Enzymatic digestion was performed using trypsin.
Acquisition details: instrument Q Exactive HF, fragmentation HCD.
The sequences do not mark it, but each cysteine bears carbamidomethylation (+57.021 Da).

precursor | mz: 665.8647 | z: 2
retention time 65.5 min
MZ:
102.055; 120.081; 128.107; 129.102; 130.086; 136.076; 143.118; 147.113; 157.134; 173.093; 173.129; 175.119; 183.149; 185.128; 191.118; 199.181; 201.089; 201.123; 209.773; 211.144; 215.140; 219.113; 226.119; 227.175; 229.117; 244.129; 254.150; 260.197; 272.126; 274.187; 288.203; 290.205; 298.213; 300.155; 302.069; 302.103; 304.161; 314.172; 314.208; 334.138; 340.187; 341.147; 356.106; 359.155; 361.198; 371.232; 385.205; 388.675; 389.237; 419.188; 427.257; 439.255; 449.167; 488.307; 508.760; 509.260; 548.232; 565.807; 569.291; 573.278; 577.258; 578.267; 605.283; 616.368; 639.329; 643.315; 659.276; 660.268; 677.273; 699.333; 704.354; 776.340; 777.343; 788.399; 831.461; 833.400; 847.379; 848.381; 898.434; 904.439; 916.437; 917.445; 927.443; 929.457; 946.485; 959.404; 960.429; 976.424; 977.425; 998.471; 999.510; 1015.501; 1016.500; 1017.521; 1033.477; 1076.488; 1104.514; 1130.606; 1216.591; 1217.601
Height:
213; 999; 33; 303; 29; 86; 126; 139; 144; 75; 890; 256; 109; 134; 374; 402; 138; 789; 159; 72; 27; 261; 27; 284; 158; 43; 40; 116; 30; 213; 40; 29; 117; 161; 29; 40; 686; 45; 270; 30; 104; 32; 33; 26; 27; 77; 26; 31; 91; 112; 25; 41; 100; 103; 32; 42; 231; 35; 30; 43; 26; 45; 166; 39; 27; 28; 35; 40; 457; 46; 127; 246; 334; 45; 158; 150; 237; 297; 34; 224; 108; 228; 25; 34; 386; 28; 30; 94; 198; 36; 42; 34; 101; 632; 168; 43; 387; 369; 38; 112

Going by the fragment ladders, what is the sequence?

With a charge of 2+, the precursor at m/z 665.8647 amounts to 1329.715 Da as a neutral molecule.

y fragments, read from the C-terminus, starting with one water and one proton (19.018):
y1 147.113: +128.095 = K
y2 260.197: +113.084 = L/I
y3 389.237: +129.040 = E
y4 488.307: +99.070 = V
y5 616.368: +128.061 = Q
y7 831.461: +215.093 = a mass that would fit N + T, or Q + S
y8 946.485: +115.024 = D
y9 1017.521: +71.036 = A
y10 1130.606: +113.085 = L/I
Gap between the last y ion and the whole peptide (MH+): 200.12 = a mass that would fit L/I + S, or T + V

b ladder, read from the N-terminal end, beginning with a proton (1.007):
b2 201.123: +200.116 = a mass that would fit L/I + S, or T + V
b3 314.208: +113.085 = L/I

Putting the steps together: [200.116 Da]LAD[215.093 Da]QVELK. This is not a full sequence. Mass does not tell L from I, so L stands for either.

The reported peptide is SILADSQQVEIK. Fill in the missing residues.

200.116 Da is SI, whose residues add up to 200.116.
215.093 Da is SQ, whose residues add up to 215.091.
The whole peptide comes to 1329.714 Da, against 1329.715 measured.

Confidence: 99%
Marked peaks: 102.055 [Imm-E], 129.102 [y1-H2O], 130.086 [y1-NH3], 147.113 [y1], 173.129 [a2], 201.123 [b2], 260.197 [y2], 298.213 [internal ILA], 300.155 [internal LAD], 314.208 [b3], 371.232 [y3-H2O], 389.237 [y3], 488.307 [y4], 509.260 [y9++], 565.807 [y10++], 569.291 [b6-H2O], 616.368 [y5], 831.461 [y7], 929.457 [y8-NH3], 946.485 [y8], 999.510 [y9-H2O], 1017.521 [y9], 1130.606 [y10]
Probable second peptide in the scan: FADDKPIEVEAVEEDER [z=3] - 175.119 [y1], 219.113 [b2], 304.161 [y2], 334.138 [b3], 419.188 [y3], 449.167 [b4], 548.232 [y4], 577.258 [b5], 677.273 [y5], 776.340 [y6], 847.379 [y7], 916.437 [b8], 976.424 [y8]